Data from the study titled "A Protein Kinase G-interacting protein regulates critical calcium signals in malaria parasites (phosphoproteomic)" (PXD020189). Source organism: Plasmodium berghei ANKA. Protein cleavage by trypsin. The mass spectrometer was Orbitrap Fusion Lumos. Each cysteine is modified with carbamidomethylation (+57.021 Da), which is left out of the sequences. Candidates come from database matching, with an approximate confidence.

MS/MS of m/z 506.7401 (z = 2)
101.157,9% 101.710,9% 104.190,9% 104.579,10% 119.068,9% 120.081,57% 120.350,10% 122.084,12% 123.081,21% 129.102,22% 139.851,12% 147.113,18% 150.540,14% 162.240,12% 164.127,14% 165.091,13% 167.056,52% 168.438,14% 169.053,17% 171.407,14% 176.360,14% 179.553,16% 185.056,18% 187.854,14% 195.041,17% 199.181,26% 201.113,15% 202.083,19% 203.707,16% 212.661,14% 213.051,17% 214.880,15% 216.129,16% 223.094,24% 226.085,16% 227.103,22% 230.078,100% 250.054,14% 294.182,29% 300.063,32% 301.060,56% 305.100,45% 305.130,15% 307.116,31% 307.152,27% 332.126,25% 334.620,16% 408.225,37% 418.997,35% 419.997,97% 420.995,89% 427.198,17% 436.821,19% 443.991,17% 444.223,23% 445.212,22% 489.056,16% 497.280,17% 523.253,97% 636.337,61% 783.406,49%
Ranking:
1. DNFLDNFK, probability 99%
Molecular formula: C46H65N11O15 | Theoretical neutral mass: 1011.4662 Da | Intensity explained: 31% | Bonds covered: 6 of 7 | Source protein: Translational activator GCN1, putative (PBANKA_1403800, A0A509ARV0) | Residues: 3205-3212 | Protein's organism: Plasmodium berghei | Residues whose order the peaks leave open: D1-N2
Peak assignments: 230.078 is b2 | 523.253 is y4 | 636.337 is y5 | 120.081 is Imm-F | 783.406 is y6 | 408.225 is y3 | 294.182 is y2 | 129.102 is y1-H2O | 202.083 is a2 | 147.113 is y1 | 213.051 is b2-NH3